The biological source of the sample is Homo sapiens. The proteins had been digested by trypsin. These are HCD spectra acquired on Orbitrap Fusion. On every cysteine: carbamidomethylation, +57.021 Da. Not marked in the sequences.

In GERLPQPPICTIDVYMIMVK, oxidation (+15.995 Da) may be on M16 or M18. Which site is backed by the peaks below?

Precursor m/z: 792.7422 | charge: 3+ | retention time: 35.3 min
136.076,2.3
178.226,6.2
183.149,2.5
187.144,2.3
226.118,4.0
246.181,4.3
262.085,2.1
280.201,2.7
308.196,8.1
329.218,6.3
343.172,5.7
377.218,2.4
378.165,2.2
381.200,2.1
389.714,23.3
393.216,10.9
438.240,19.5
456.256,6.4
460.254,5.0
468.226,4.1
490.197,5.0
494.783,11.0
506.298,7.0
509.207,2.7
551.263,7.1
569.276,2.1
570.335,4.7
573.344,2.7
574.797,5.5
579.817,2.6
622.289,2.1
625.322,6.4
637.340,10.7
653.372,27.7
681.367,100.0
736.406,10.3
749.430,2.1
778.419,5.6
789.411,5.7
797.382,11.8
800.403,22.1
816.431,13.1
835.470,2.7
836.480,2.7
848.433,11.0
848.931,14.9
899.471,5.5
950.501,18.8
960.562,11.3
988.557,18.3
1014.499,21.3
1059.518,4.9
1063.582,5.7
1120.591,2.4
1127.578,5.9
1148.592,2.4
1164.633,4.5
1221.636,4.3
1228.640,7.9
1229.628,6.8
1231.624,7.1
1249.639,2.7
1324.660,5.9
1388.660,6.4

Position of the modification: M18. Written out: GERLPQPPICTIDVYMIM[+15.9949]VK. Localization to M18 is in line with y3 at 393.216 and y4 at 506.298; localization to M16 is not.

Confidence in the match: very strong
Peak annotations: 246.181 y2, 393.216 y3, 506.298 y4, 637.340 y5, 800.403 y6, 899.471 y7, 1014.499 y8, 1127.578 y9, 1228.640 y10, 1388.660 y11, 848.433 y14++, 343.172 b3, 456.256 b4, 681.367 b6, 778.419 b7, 389.714 b7++, 438.240 b8++, 988.557 b9, 494.783 b9++, 1148.592 b10, 574.797 b10++, 1249.639 b11, 625.322 b11++, 329.218 y3-CH4SO, 573.344 y5-CH4SO, 736.406 y6-CH4SO, 835.470 y7-CH4SO, 950.501 y8-CH4SO, 1063.582 y9-CH4SO, 1164.633 y10-CH4SO, 1324.660 y11-CH4SO, 816.431 y14-CH4SO++, 381.200 b7-NH3++, 1231.624 b11-H2O, 653.372 a6, 960.562 a9, 1120.591 a10, 1221.636 a11, 226.118 PQ internal, 262.085 CT internal, 308.196 PPI internal, 378.165 DVY internal, 468.226 PPIC internal, 490.197 CTID internal, 509.207 DVYM internal, 569.276 PPICT internal, 136.076 immonium Y, 836.480 y7-CH4SO iso1, 848.931 y14++ iso1